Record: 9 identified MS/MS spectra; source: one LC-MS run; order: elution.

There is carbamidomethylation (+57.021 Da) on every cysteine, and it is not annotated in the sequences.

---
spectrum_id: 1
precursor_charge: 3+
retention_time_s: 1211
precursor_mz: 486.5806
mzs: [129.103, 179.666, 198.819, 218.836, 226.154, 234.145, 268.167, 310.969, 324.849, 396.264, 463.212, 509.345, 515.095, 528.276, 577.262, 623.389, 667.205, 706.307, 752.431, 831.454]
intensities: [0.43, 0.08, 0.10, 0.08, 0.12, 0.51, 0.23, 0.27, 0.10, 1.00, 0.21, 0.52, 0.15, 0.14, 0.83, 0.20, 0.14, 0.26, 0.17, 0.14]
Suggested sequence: KPGIINEENNDSK, probability 99%
Elemental formula: C60H100N18O24
Bond coverage: 8 of 12
Assigned peaks: [(129.103, "y1-18"), (226.154, "b2"), (234.145, "y2"), (268.167, "internal-PGI"), (396.264, "b4"), (463.212, "y4"), (509.345, "b5"), (577.262, "y5"), (623.389, "b6"), (706.307, "y6"), (752.431, "b7")]

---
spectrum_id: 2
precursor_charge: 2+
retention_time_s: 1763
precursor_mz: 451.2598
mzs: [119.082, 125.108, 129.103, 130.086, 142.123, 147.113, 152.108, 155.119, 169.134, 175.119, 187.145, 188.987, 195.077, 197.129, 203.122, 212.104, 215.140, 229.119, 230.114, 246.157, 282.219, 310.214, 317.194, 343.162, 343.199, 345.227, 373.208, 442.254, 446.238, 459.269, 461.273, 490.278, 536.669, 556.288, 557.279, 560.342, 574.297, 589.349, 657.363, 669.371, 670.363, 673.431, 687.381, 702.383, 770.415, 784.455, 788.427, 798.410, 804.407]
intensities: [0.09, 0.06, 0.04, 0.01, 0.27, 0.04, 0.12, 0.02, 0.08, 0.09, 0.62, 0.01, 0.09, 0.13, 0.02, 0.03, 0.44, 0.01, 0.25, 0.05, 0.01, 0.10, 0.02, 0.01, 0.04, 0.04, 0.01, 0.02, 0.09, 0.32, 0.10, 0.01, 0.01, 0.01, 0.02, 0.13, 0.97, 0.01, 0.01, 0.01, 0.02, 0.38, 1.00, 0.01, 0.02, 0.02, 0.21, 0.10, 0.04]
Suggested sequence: LTIN[Deamidated]NVAR, probability 98%
Elemental formula: C38H68N12O13
Bond coverage: 7 of 7
Assigned peaks: [(175.119, "y1"), (187.145, "a2"), (197.129, "b2-18"), (215.140, "b2"), (229.119, "internal-IN[Deamidated]"), (246.157, "y2"), (310.214, "b3-18"), (343.162, "internal-IN[Deamidated]N"), (345.227, "y3"), (442.254, "precursor-18(2+)"), (459.269, "y4"), (574.297, "y5"), (687.381, "y6"), (770.415, "y7-18"), (788.427, "y7")]

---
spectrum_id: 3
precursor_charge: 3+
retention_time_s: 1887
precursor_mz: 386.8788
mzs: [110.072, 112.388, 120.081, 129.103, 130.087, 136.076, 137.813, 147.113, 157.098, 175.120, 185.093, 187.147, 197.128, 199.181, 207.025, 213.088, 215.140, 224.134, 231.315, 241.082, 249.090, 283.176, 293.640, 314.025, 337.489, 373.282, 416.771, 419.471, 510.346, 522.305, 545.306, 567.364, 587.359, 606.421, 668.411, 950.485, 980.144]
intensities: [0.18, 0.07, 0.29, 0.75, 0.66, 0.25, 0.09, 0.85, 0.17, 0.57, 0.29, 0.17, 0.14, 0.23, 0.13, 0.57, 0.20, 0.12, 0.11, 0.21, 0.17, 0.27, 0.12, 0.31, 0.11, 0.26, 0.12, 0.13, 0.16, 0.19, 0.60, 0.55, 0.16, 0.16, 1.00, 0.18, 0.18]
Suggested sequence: M[Oxidation]TEITGHLIK, probability 99%
Elemental formula: C50H87N13O16S
Bond coverage: 6 of 9
Assigned peaks: [(110.072, "imm(H)"), (129.103, "y1-18"), (130.087, "y1-17"), (147.113, "y1"), (185.093, "b2-64"), (187.147, "y3(2+)"), (249.090, "b2"), (373.282, "y3"), (510.346, "y4"), (567.364, "y5"), (668.411, "y6")]

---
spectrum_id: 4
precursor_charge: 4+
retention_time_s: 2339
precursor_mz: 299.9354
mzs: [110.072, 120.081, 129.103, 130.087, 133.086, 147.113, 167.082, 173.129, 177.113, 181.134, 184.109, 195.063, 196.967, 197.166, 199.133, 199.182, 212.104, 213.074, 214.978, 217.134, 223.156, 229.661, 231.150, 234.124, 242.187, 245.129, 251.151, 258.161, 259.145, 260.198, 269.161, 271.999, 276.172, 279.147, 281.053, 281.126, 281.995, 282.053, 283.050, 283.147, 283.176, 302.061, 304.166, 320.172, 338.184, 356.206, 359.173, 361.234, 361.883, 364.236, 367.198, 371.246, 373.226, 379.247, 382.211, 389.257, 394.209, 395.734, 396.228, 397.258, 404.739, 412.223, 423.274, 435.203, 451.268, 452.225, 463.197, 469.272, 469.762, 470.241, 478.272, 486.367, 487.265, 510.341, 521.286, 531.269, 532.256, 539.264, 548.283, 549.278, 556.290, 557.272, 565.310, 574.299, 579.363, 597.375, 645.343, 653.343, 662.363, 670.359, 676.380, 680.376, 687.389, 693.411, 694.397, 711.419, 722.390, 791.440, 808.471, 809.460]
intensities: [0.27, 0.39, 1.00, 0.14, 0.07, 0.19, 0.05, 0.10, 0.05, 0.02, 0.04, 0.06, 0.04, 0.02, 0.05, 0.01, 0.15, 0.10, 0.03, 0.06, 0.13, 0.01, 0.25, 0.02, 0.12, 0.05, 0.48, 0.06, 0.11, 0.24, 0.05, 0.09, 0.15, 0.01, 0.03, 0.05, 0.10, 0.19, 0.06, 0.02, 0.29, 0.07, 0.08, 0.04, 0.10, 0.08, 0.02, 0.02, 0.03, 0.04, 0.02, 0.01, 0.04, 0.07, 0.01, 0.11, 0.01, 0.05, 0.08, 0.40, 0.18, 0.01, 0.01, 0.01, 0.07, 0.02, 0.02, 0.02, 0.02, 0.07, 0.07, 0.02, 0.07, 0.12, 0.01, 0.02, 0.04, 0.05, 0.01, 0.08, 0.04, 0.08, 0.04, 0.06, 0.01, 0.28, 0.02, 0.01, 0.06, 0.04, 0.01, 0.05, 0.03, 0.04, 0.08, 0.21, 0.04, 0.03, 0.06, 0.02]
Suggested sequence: IKFPNSLHLK, probability 99%
Elemental formula: C57H93N15O13
Bond coverage: 9 of 9
Assigned peaks: [(110.072, "imm(H)"), (120.081, "imm(F)"), (129.103, "y1-18"), (130.087, "y1-17"), (147.113, "y1"), (199.133, "y3(2+)"), (242.187, "b2"), (260.198, "y2"), (320.172, "internal-SLH-18"), (338.184, "internal-SLH"), (359.173, "internal-FPN"), (361.883, "y9(3+)"), (364.236, "internal-LHL"), (371.246, "b3-18"), (373.226, "internal-KFP"), (379.247, "y3-18"), (389.257, "b3"), (395.734, "y7-18(2+)"), (396.228, "y7-17(2+)"), (397.258, "y3"), (404.739, "y7(2+)"), (412.223, "internal-PNSL"), (451.268, "internal-SLHL"), (452.225, "internal-NSLH"), (469.272, "b8(2+)"), (469.762, "y8-17(2+)"), (478.272, "y8(2+)"), (487.265, "internal-KFPN"), (510.341, "y4"), (549.278, "internal-PNSLH"), (579.363, "y5-18"), (597.375, "y5"), (662.363, "internal-PNSLHL"), (670.359, "b6-17"), (687.389, "b6"), (693.411, "y6-18"), (694.397, "y6-17"), (711.419, "y6"), (791.440, "y7-17"), (808.471, "y7")]

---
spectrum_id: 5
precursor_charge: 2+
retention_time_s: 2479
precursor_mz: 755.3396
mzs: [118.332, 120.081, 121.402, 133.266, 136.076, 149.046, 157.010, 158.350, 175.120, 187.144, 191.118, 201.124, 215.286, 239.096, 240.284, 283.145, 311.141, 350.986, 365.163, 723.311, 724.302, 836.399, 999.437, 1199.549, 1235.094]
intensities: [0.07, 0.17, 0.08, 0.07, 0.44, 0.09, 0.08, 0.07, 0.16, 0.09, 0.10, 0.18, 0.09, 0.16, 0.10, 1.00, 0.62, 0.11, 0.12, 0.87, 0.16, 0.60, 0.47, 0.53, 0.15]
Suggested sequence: YFAEYLSM[Oxidation]DAQR, probability 90%
Elemental formula: C67H96N16O22S
Bond coverage: 4 of 11
Assigned peaks: [(120.081, "imm(F)"), (136.076, "imm(Y)"), (175.120, "y1"), (201.124, "internal-LS"), (283.145, "a2"), (311.141, "b2"), (723.311, "y6"), (836.399, "y7"), (1199.549, "y10")]

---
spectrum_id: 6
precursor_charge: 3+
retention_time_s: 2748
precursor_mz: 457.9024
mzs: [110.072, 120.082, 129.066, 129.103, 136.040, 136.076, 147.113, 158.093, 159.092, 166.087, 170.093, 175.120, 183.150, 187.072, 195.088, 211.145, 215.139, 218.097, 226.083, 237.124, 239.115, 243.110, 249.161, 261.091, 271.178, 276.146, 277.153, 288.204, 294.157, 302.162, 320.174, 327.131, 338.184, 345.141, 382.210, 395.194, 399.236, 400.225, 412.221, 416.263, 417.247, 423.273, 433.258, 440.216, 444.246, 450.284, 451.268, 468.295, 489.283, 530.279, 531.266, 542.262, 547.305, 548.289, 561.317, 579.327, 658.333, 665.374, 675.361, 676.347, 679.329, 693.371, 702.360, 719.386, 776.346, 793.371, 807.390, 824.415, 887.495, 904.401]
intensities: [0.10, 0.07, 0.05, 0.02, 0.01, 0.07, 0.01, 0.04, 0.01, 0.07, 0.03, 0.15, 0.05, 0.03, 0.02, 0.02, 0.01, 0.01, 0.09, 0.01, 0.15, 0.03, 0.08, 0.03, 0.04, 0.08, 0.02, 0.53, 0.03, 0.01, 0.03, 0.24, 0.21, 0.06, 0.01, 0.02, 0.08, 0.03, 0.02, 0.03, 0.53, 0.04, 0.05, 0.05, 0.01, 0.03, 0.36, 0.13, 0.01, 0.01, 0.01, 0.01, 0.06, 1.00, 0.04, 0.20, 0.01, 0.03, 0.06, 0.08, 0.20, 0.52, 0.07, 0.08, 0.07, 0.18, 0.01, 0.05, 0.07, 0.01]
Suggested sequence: HTVLQNMMQ[Deamidated]LR, probability 99%
Elemental formula: C57H98N18O17S2
Bond coverage: 9 of 10
Assigned peaks: [(110.072, "imm(H)"), (158.093, "y1-17"), (175.120, "y1"), (239.115, "b2"), (243.110, "internal-QN"), (261.091, "internal-MQ[Deamidated]"), (271.178, "y2-17"), (288.204, "y2"), (320.174, "b3-18"), (338.184, "b3"), (399.236, "y3-18"), (400.225, "y3-17"), (417.247, "y3"), (423.273, "a4"), (433.258, "b4-18"), (451.268, "b4"), (530.279, "y4-18"), (531.266, "y4-17"), (548.289, "y4"), (561.317, "b5-18"), (579.327, "b5"), (665.374, "a6"), (675.361, "b6-18"), (676.347, "b6-17"), (679.329, "y5"), (693.371, "b6"), (776.346, "y6-17"), (793.371, "y6"), (807.390, "b7-17"), (824.415, "b7"), (904.401, "y7-17")]

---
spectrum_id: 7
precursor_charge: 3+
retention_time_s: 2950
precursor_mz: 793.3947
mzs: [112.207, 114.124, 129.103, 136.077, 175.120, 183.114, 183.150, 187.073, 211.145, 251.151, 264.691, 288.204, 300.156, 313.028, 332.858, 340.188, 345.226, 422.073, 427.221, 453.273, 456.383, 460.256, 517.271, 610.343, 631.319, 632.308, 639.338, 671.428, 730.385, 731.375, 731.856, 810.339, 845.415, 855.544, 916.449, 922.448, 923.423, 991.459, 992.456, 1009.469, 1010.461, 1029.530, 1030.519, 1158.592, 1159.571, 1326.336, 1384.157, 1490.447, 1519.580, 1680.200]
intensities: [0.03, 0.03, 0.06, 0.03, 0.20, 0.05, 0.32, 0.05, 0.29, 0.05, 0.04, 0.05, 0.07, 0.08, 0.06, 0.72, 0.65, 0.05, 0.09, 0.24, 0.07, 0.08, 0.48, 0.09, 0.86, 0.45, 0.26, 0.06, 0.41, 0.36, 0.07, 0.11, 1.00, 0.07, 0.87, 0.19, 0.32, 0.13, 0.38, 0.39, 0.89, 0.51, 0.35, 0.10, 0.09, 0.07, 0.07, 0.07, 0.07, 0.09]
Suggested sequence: HLGSQ[Deamidated]GGGDLSPLELADVNGDGLR, probability 90% / HLGSQGGGDLSPLELADVNGDGLR at M+1, probability 5%
The 1 Da shift has two readings: isotope or deamidation.
Elemental formula: C99H160N30O38
Bond coverage: 15 of 23
Assigned peaks under the best match: [(175.120, "y1"), (183.150, "internal-PL-28"), (187.073, "internal-Q[Deamidated]G"), (211.145, "internal-PL"), (251.151, "b2"), (288.204, "y2"), (300.156, "internal-LAD"), (340.188, "internal-PLE"), (345.226, "y3"), (427.221, "internal-SPLE"), (453.273, "internal-PLEL"), (460.256, "y4"), (517.271, "y5"), (631.319, "y6"), (639.338, "internal-PLELAD"), (730.385, "y7"), (731.856, "b15(2+)"), (810.339, "b9"), (845.415, "y8"), (916.449, "y9"), (922.448, "b19-18(2+)"), (923.423, "b10"), (992.456, "b11-18"), (1010.461, "b11"), (1029.530, "y10"), (1158.592, "y11")]

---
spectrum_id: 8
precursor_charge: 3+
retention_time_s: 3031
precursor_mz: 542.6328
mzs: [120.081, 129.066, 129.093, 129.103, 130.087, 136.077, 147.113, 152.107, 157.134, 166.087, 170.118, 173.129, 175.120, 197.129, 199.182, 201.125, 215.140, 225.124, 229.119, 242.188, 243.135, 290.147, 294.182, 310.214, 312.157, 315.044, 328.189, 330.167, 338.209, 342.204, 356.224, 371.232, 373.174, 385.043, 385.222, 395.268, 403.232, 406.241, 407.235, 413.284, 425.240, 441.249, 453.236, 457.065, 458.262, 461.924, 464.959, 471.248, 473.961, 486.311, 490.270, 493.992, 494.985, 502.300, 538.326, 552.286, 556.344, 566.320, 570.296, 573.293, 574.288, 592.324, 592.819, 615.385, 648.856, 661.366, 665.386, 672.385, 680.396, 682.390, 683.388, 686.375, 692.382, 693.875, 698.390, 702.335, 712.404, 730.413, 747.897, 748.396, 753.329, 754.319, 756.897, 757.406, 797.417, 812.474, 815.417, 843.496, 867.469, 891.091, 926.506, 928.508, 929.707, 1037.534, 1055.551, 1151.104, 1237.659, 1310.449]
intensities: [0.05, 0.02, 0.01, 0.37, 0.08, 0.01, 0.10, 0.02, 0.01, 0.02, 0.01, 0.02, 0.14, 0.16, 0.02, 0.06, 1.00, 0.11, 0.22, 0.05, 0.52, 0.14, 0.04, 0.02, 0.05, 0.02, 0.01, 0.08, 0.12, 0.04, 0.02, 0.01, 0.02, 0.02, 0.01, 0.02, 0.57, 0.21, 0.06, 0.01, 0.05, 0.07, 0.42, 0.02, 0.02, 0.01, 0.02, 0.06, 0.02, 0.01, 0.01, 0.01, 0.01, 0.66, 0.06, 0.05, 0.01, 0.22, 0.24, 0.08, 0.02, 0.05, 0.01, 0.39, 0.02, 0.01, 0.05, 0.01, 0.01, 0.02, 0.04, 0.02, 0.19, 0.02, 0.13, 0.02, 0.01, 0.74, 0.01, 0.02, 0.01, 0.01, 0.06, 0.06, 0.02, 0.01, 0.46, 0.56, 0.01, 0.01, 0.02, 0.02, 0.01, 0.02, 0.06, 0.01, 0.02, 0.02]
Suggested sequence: LESLKEDIKEFFK, probability 99%
Elemental formula: C76H120N16O23
Bond coverage: 12 of 12
Assigned peaks: [(120.081, "imm(F)"), (129.103, "y1-18"), (130.087, "y1-17"), (147.113, "y1"), (215.140, "a2"), (225.124, "b2-18"), (243.135, "b2"), (294.182, "y2"), (312.157, "b3-18"), (330.167, "b3"), (371.232, "internal-LKE"), (373.174, "internal-KED"), (406.241, "y6(2+)"), (425.240, "b4-18"), (441.249, "y3"), (458.262, "internal-ESLK"), (461.924, "y11(3+)"), (552.286, "y4-18"), (570.296, "y4"), (592.324, "y9(2+)"), (692.382, "y11(2+)"), (698.390, "y5"), (747.897, "y12-18(2+)"), (748.396, "y12-17(2+)"), (756.897, "y12(2+)"), (815.417, "b7"), (926.506, "y7"), (928.508, "b8"), (1037.534, "y8-18"), (1055.551, "y8")]

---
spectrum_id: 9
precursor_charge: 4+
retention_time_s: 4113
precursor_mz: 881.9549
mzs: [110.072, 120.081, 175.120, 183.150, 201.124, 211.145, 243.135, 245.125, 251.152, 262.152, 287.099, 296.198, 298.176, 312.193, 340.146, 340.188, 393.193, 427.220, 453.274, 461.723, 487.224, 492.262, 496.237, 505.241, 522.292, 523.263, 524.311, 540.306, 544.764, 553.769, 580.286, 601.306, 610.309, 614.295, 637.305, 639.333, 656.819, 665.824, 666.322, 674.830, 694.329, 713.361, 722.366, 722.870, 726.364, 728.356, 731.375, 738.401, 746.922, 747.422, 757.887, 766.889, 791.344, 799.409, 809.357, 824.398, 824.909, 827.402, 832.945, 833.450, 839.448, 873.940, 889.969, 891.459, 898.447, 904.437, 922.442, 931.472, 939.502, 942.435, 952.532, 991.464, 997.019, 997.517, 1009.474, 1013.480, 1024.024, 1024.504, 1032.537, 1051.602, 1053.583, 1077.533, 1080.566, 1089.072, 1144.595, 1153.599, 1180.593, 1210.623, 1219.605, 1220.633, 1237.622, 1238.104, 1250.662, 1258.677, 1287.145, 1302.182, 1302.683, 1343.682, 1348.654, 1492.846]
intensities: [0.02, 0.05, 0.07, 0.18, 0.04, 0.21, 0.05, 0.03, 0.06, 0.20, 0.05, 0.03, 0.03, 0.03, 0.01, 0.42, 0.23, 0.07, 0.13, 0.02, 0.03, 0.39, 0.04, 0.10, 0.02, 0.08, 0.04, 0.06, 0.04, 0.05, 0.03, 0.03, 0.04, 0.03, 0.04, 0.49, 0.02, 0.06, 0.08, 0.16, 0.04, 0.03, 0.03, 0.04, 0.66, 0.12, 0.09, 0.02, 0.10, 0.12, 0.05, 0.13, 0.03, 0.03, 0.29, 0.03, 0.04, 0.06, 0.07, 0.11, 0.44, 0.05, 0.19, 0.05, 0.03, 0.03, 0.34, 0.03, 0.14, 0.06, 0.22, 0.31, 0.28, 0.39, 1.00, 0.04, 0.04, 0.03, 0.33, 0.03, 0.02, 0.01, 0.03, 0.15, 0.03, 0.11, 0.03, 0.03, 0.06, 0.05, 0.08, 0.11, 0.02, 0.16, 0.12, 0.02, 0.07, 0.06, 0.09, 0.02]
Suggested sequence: HLGSQGGGDLSPLELADVNGDGLRDVLLSFVMSR, probability 99%
Elemental formula: C151H246N44O51S
Bond coverage: 26 of 33
Assigned peaks: [(110.072, "imm(H)"), (120.081, "imm(F)"), (175.120, "y1"), (183.150, "internal-PL-28"), (201.124, "internal-LS"), (211.145, "internal-PL"), (243.135, "internal-LE"), (245.125, "y2-17"), (251.152, "b2"), (262.152, "y2"), (287.099, "internal-NGD"), (298.176, "internal-LSP"), (340.188, "internal-PLE"), (393.193, "y3"), (427.220, "internal-SPLE"), (453.274, "internal-PLEL"), (461.723, "b10(2+)"), (492.262, "y4"), (496.237, "b11-18(2+)"), (505.241, "b11(2+)"), (523.263, "b5"), (524.311, "internal-PLELA"), (544.764, "b12-18(2+)"), (553.769, "b12(2+)"), (580.286, "b6"), (601.306, "b13-18(2+)"), (610.309, "b13(2+)"), (637.305, "b7"), (639.333, "y5"), (665.824, "b14-18(2+)"), (666.322, "b14-17(2+)"), (674.830, "b14(2+)"), (694.329, "b8"), (722.366, "b15-18(2+)"), (722.870, "b15-18(2+) iso1"), (726.364, "y6"), (731.375, "b15(2+)"), (738.401, "y13-17(2+)"), (746.922, "y13(2+)"), (747.422, "y13(2+) iso1"), (757.887, "b16-18(2+)"), (766.889, "b16(2+)"), (791.344, "b9-18"), (809.357, "b9"), (824.398, "b17(2+)"), (832.945, "y15(2+)"), (833.450, "y15(2+) iso1"), (839.448, "y7"), (873.940, "b18(2+)"), (889.969, "y16(2+)"), (904.437, "b10-18"), (922.442, "b10"), (939.502, "y17(2+)"), (952.532, "y8"), (991.464, "b11-18"), (997.019, "y18(2+)"), (997.517, "y18(2+) iso1"), (1009.474, "b11"), (1024.024, "y19-17(2+)"), (1032.537, "y19(2+)"), (1051.602, "y9"), (1080.566, "y20-17(2+)"), (1089.072, "y20(2+)"), (1144.595, "y21-18(2+)"), (1153.599, "y21(2+)"), (1219.605, "b13"), (1258.677, "y23(2+)"), (1287.145, "b26(2+)"), (1302.182, "y24(2+)"), (1302.683, "y24(2+) iso1"), (1343.682, "b27(2+)"), (1348.654, "b14"), (1492.846, "y13")]

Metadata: The sample material stems from Homo sapiens. Proteins were digested with trypsin. Fragmentation technique: HCD.